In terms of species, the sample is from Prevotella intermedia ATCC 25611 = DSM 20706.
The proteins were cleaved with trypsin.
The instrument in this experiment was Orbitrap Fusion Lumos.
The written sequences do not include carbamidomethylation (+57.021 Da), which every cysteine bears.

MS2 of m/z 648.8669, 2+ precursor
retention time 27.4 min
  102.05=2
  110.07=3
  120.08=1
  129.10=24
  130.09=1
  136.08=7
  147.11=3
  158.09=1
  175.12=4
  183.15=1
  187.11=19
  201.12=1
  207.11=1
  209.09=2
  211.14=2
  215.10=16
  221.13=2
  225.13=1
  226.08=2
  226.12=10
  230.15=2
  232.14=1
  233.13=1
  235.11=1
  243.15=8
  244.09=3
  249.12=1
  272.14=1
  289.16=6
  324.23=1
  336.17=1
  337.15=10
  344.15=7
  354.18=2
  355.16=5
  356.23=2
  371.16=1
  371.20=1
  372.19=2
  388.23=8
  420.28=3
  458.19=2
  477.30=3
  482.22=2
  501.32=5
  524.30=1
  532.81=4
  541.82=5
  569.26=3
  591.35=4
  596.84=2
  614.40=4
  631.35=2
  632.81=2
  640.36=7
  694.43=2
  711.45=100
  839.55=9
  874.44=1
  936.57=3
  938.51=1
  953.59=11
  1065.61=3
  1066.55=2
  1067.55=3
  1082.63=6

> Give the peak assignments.
* 175.12 = y1
* 232.14 = y2
* 289.16 = y3
* 388.23 = y4
* 501.32 = y5
* 614.40 = y6
* 711.45 = y7
* 356.23 = y7^2
* 839.55 = y8
* 420.28 = y8^2
* 953.59 = y9
* 477.30 = y9^2
* 1082.63 = y10
* 541.82 = y10^2
* 591.35 = y11^2
* 215.10 = b2
* 344.15 = b3
* 458.19 = b4
* 158.09 = y1-17
* 272.14 = y3-17
* 371.20 = y4-17
* 694.43 = y7-17
* 936.57 = y9-17
* 532.81 = y10-18^2
* 569.26 = b5-17
* 524.30 = b10-18^2
* 187.11 = a2
* 640.36 = parent-17^2
* 183.15 = internal PL-28
* 211.14 = internal PL
* 226.08 = internal EN-18
* 243.15 = internal NK
* 244.09 = internal EN
* 324.23 = internal PLI
* 354.18 = internal ENK-18
* 372.19 = internal ENK
* 102.05 = imm(E)

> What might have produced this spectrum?
DVENKPLIVGGR - very strong

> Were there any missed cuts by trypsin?
It has none.

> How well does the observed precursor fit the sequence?
The m/z calculates to 648.8672, so the error is -0.4 ppm.

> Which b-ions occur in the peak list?
b2, b3 and b4.